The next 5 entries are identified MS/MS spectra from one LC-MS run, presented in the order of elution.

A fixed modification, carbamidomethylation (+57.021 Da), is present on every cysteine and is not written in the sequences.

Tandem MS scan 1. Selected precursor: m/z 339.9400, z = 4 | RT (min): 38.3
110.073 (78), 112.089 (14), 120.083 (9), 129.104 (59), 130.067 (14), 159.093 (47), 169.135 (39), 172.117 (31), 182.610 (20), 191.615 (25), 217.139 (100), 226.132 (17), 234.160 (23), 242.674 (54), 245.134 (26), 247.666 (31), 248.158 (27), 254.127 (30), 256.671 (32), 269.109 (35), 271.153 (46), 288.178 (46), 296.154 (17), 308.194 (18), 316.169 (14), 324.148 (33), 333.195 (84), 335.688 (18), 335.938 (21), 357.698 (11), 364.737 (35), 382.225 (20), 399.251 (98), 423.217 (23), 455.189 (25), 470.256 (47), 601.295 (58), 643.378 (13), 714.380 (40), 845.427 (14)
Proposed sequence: RNKLMIMHWK
Conf.: high, 90%
Matched peaks: H immonium = 110.073 | R-NH3 immonium = 112.089 | y1-H2O = 129.104 | W immonium = 159.093 | b3-NH3++ = 191.615 | int(LM-CO) = 217.139 | int(LM) = 245.134 | b4-H2O++ = 247.666 | b4-NH3++ = 248.158 | b2-NH3 = 254.127 | b4++ = 256.671 | int(MH) = 269.109 | b2 = 271.153 | int(HW-CO) = 296.154 | y2-NH3 = 316.169 | int(HW) = 324.148 | y2 = 333.195 | precursor-NH3++++ = 335.688 | precursor-NH3++++ isotope = 335.938 | y5++ = 357.698 | b3-NH3 = 382.225 | b3 = 399.251 | y6++ = 423.217 | int(MHW) = 455.189 | y3 = 470.256 | y4 = 601.295 | b5 = 643.378 | y5 = 714.380 | y6 = 845.427

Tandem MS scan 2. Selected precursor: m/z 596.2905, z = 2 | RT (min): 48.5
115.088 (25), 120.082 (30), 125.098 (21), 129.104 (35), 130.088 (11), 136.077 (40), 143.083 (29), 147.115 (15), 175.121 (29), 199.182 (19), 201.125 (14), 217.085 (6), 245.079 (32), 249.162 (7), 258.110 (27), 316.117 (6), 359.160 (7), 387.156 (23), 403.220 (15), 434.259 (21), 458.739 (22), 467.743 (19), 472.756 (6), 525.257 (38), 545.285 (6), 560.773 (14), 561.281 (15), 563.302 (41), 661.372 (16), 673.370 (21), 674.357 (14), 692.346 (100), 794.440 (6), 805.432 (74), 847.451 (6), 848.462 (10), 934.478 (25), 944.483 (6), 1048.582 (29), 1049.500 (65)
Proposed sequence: AADELEEMKR
Conf.: very high, 99%
Matched peaks: a2 = 115.088 | b2 = 143.083 | y1 = 175.121 | int(DE-CO) = 217.085 | int(DE) = 245.079 | b3 = 258.110 | int(ADE) = 316.117 | a4 = 359.160 | b4 = 387.156 | y6++ = 403.220 | y3 = 434.259 | y7-H2O++ = 458.739 | y7++ = 467.743 | y8++ = 525.257 | y4-H2O = 545.285 | y9++ = 560.773 | y4 = 563.302 | y5 = 692.346 | y6 = 805.432 | y7 = 934.478 | y8 = 1049.500

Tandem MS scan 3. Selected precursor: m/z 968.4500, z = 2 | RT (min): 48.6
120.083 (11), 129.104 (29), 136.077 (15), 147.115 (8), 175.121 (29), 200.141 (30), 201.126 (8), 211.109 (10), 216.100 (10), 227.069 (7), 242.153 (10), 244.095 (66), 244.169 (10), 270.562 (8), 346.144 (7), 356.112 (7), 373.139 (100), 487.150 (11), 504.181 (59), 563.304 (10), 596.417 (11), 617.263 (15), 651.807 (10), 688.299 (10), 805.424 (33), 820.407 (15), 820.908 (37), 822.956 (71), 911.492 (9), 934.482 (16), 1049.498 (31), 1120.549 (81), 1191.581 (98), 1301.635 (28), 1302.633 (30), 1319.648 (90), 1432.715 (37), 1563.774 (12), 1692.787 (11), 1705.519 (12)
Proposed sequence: NEEMIQAADELEEMKR
Conf.: very high, 99%
Matched peaks: y1 = 175.121 | a2 = 216.100 | b2-NH3 = 227.069 | int(IQ) = 242.153 | b2 = 244.095 | b3-NH3 = 356.112 | b3 = 373.139 | b4-NH3 = 487.150 | b4 = 504.181 | y4 = 563.304 | b5 = 617.263 | y11-NH3++ = 651.807 | y6 = 805.424 | y7 = 934.482 | y8 = 1049.498 | y9 = 1120.549 | y10 = 1191.581 | y11-H2O = 1301.635 | y11-NH3 = 1302.633 | y11 = 1319.648 | y12 = 1432.715 | y13 = 1563.774 | y14 = 1692.787

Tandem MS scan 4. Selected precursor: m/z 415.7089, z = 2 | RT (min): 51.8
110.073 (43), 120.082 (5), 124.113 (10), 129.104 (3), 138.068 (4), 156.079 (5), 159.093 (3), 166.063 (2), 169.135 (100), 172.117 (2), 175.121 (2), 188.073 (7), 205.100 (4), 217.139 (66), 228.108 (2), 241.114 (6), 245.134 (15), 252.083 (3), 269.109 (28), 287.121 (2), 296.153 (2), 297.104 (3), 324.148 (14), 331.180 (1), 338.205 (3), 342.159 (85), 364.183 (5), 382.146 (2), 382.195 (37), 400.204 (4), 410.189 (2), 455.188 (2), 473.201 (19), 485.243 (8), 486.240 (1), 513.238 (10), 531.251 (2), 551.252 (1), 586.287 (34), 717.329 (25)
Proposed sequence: LMIMHW
Conf.: very high, 99%
Matched peaks: H immonium = 110.073 | W immonium = 159.093 | y1 = 205.100 | a2 = 217.139 | int(MH-CO) = 241.114 | b2 = 245.134 | int(MH) = 269.109 | y2-H2O = 324.148 | y2 = 342.159 | int(IMH) = 382.195 | y3-H2O = 455.188 | y3 = 473.201 | int(MIMH) = 513.238 | y4 = 586.287 | y5 = 717.329

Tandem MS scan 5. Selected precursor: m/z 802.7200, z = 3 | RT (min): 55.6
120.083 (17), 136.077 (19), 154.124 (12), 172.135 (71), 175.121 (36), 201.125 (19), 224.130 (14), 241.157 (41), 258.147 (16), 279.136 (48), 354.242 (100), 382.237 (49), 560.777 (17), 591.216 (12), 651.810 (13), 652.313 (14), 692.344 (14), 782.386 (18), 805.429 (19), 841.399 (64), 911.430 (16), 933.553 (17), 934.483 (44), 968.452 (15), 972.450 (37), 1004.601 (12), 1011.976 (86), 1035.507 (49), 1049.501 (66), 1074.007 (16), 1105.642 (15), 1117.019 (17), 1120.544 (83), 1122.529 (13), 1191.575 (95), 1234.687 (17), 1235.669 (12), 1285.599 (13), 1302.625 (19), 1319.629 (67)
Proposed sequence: RNLSNEEMIQAADELEEMKR
Conf.: very high, 99%
Matched peaks: b2++ = 136.077 | y1 = 175.121 | int(LS) = 201.125 | y9++ = 560.777 | y11-NH3++ = 651.810 | y11-NH3++ isotope = 652.313 | y5 = 692.344 | y13++ = 782.386 | y6 = 805.429 | y15++ = 911.430 | y7 = 934.483 | y16++ = 968.452 | y17++ = 1011.976 | y8 = 1049.501 | y19-NH3++ = 1117.019 | y9 = 1120.544 | y10 = 1191.575 | y11-NH3 = 1302.625 | y11 = 1319.629

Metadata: The sample material stems from Homo sapiens. Frag. method: HCD.